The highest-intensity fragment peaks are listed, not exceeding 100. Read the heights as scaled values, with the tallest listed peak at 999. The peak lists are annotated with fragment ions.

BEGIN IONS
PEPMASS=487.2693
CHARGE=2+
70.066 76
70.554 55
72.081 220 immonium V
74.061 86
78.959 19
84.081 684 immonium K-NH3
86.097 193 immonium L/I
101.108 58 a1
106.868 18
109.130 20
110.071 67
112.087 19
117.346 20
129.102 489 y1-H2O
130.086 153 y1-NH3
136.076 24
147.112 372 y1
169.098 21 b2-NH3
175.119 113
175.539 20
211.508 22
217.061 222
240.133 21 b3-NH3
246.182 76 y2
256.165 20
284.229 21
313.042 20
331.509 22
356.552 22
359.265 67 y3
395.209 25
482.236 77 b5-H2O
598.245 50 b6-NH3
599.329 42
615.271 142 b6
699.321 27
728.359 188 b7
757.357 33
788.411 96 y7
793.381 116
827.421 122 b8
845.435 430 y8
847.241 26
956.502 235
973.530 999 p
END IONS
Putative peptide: KGAENDLVK - high, 99%
Explained intensity: 76%
Protein: Glyceraldehyde-3-phosphate dehydrogenase-like protein (gap2, Q02PG5)
Organism: Pseudomonas aeruginosa
Observed mass: 972.524 Da
Order not shown by the fragments: A3-D6

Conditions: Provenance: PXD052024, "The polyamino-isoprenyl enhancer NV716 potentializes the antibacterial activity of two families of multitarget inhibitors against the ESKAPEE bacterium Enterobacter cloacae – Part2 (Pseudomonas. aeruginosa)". Species: Pseudomonas aeruginosa BWHPSA046. Experimental condition: strain: PAO1; material: total cell lysate; extract: streptavidin enrichment of desthiobiotin-clicked proteins. Protease: trypsin. Instrument for these spectra: Q Exactive Plus. Processing: isotope clusters collapsed and converted to charge 1; other peaks left as measured.